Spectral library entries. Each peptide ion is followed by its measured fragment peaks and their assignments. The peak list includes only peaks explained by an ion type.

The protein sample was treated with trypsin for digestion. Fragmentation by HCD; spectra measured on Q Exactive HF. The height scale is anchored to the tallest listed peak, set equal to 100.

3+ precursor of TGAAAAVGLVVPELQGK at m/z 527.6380
129.102 13 y1-H2O
147.113 6 y1
159.076 6 b2
169.133 5 VP-CO internal
197.129 5 VP internal
199.107 13 PE-CO internal
204.134 6 y2
227.102 19 PE internal
230.112 8 b3
270.180 5 VGL internal
315.166 6 y3-NH3
332.192 7 y3
336.189 35 y6++
340.188 6 PEL internal
372.190 5 b5
425.214 8 b6-H2O
443.223 10 b6
445.275 16 y4
468.243 8 PELQ internal
542.288 6 b7
574.317 6 y5
581.302 15 b8-H2O
599.312 18 b8
671.369 100 y6
694.383 12 b9-H2O
712.400 25 b9
770.439 27 y7
811.459 8 b10
869.506 5 y8
1039.618 5 y10
Probability: 99%

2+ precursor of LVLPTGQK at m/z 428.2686
70.066 5 imm. P
72.081 23 imm. V
74.060 3 imm. T
84.044 2 imm. Q-NH3
84.081 4 imm. K-NH3
86.097 92 imm. L/I
129.102 9 y1-H2O
130.086 4 y1-NH3
147.113 8 y1
183.149 3 LP-CO internal
185.164 100 a2
199.108 2 PT internal
211.144 3 LP internal
213.159 75 b2
265.650 10 y5++
275.169 2 y2
313.187 2 y6-H2O++
322.191 12 y6++
326.242 3 b3
332.192 9 y3
384.186 7 PTGQ internal
433.240 9 y4
512.278 8 y5-H2O
513.270 2 y5-NH3
530.292 80 y5
625.362 6 y6-H2O
626.354 2 y6-NH3
643.376 68 y6
742.446 9 y7
Probability: 99%

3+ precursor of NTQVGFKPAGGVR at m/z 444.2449
101.071 16 imm. Q
120.081 24 imm. F
129.066 6 AG internal
158.092 4 y1-NH3
175.118 15 y1
188.103 14 a2
198.087 4 b2-H2O
200.138 10 QV-CO internal
212.103 3 TQ-H2O internal
216.097 11 b2
228.134 3 QV internal
230.114 8 TQ internal
276.170 6 FK internal
278.663 28 y6++
326.145 6 b3-H2O
342.709 8 y7++
388.231 13 y4
459.268 13 y5
494.289 32 y10++
549.806 20 y11-NH3++
556.318 100 y6
558.317 8 y11++
608.839 5 y12++
609.341 5 y12++ isotope
684.415 8 y7
888.500 13 y9
Probability: 99%